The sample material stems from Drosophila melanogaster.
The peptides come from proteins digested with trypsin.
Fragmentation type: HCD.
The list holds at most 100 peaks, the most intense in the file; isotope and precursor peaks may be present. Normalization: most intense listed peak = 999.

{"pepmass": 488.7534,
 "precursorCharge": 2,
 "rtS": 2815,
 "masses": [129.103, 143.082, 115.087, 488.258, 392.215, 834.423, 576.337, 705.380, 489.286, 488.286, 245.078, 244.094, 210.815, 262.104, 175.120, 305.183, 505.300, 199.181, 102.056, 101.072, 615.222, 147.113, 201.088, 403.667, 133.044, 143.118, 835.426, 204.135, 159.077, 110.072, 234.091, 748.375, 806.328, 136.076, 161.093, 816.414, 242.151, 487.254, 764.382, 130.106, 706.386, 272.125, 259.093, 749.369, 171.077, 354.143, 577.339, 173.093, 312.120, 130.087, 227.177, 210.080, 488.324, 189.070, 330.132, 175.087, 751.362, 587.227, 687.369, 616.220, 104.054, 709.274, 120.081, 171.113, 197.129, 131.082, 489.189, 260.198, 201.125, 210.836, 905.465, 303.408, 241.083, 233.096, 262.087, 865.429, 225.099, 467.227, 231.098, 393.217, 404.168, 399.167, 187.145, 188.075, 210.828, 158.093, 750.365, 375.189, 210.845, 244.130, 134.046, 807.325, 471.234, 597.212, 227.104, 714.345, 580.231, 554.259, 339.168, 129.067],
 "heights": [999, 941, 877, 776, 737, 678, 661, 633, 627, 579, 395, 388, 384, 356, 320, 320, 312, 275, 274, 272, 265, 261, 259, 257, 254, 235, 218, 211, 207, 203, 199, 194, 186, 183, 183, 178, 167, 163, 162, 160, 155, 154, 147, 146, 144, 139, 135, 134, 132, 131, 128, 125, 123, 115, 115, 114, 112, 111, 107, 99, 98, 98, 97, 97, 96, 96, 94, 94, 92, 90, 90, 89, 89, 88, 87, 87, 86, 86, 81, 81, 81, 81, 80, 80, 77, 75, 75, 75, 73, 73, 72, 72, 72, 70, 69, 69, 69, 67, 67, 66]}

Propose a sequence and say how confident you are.
AAEEALSTGK
Assignment confidence: almost certain
Next best: none close

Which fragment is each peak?
mz,ion
129.10,y1-H2O
143.08,b2
115.09,a2
392.22,y4
834.42,y8
576.34,y6
705.38,y7
305.18,y3
505.30,y5
102.06,immonium E
147.11,y1
835.43,y8 13C
204.14,y2
816.41,y8-H2O
130.11,y1-H2O 13C
706.39,y7 13C
272.13,b3
577.34,y6 13C
312.12,internal AEE-H2O
130.09,y1-NH3
330.13,internal AEE
687.37,y7-H2O
905.47,y9
393.22,y4 13C
375.19,y4-NH3
244.13,a3

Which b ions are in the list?
b2 and b3.

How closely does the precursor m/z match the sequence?
That is an error of +5.1 ppm, since the calculated m/z is 488.7509.

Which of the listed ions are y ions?
y1, y2, y3, y4, y5, y6, y7, y8 and y9.

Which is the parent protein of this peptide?
beta-ketoacyl-[acyl-carrier-protein] synthase I (CG12170, Q8IGI4), residues 111 to 120 (other genes whose proteins hold it: 1).